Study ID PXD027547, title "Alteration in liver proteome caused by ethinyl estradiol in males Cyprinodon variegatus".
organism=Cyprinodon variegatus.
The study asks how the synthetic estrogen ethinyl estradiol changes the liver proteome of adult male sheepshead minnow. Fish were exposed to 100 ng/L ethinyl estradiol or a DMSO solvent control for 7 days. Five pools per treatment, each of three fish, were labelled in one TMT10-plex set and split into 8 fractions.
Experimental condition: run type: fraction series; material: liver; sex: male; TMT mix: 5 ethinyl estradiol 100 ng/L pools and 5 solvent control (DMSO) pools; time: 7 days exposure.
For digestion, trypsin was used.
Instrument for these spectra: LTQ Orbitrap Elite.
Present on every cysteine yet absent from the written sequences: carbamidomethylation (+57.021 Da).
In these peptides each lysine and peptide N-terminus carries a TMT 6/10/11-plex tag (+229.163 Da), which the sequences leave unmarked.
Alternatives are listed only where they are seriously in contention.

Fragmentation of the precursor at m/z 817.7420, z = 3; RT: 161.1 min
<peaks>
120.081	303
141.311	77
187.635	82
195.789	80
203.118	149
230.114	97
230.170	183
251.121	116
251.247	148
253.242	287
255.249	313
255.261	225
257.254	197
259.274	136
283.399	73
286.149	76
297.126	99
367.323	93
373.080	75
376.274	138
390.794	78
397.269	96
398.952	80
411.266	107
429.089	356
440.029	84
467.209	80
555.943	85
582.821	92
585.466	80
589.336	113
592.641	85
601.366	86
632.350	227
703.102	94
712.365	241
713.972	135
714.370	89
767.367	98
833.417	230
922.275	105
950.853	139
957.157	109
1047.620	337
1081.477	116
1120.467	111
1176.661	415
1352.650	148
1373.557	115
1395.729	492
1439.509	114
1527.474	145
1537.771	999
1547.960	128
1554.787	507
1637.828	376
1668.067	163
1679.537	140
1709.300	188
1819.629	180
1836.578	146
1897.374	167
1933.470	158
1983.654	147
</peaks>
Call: FKSPEESCNQLTQFMF (firm)
PTMs: only the fixed ones
Elemental formula: C104[13C]8H169N23[15N]2O32S2
Calculated monoisotopic mass: 2450.2016 Da
Bond coverage: 8 of 15
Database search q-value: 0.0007
Protein match: Glycogen [starch] synthase (A0A3Q2EEA0)
Position in protein: 519-534
Specificity: one end was not made by the enzyme
Residues the ladder does not order: F1-S3, P4-E5, L11-F14, M15-F16
Peak assignments: y2 +MF (297.13); b3^2 +FKS (411.27); b5 +PE (1047.62); b6 +E (1176.66); b7^2 +S (632.35); b8^2 +C (712.37); b9 +N (1537.77); b10^2 +Q (833.42); Imm-F (120.08); tag ion (230.17)